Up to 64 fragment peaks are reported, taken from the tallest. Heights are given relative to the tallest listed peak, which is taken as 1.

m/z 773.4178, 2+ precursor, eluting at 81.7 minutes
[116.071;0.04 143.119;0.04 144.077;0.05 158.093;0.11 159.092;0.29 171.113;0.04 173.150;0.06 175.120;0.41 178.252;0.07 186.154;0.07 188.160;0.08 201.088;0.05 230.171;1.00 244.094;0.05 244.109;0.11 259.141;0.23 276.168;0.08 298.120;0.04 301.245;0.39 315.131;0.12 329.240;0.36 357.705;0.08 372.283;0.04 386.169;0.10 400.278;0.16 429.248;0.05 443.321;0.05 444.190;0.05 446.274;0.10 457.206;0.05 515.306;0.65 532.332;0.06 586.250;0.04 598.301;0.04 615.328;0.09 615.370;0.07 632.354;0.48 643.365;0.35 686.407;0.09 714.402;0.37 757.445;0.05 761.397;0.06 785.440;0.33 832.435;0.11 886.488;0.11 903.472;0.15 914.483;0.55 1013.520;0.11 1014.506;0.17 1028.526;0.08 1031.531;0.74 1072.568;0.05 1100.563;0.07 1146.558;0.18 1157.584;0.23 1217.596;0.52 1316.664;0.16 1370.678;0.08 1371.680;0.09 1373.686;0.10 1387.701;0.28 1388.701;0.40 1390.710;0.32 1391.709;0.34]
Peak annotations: 230.17 tag ion, 1031.53 y9, 515.31 b3, 914.48 b7, 1217.60 y11, 632.35 y5, 175.12 y1, 301.25 a1, 714.40 b5, 329.24 b1, 643.37 b4, 785.44 b6, 159.09 imm(W), 1157.58 b9, 259.14 y2-NH3, 1146.56 y10, 1014.51 y9-NH3, 400.28 b2, 903.47 y8, 315.13 int. ADQ, 1013.52 y9-H2O, 832.44 y7, 158.09 y1-NH3, 886.49 a7, 244.11 int. WG, 446.27 y4, 386.17 int. ADQA, 686.41 a5, 615.33 y5-NH3, 276.17 y2, 1100.56 b8, 615.37 a4, 761.40 y6, 244.09 int. DQ, 757.45 a6, 444.19 int. AEWG, 201.09 int. AE, 1072.57 a8, 429.25 y4-NH3, 143.12 int. GI-CO, 171.11 int. GI, 372.28 a2
Assignment: (+229.16)-VADQAAEWGITR
Conf.: very high, 99%
Mods: a TMT 6/10/11-plex tag on the N-terminus; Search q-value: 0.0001; From protein: Precorrin-8X methylmutase CbiC/CobH (Dhaf_1303, B8G241); Taxon: Desulfitobacterium hafniense; Order taken from the database: none

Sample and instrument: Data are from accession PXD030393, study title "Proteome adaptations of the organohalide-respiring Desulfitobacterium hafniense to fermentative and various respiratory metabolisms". The sample was sourced from Desulfitobacterium hafniense DCB-2. Conditions of this sample: strain: DCB-2; material: cells; extract: OFF-Gel peptide fraction; fraction: 01. The protease here was trypsin. The instrument was Orbitrap Fusion Lumos, and the fragmentation method was HCD.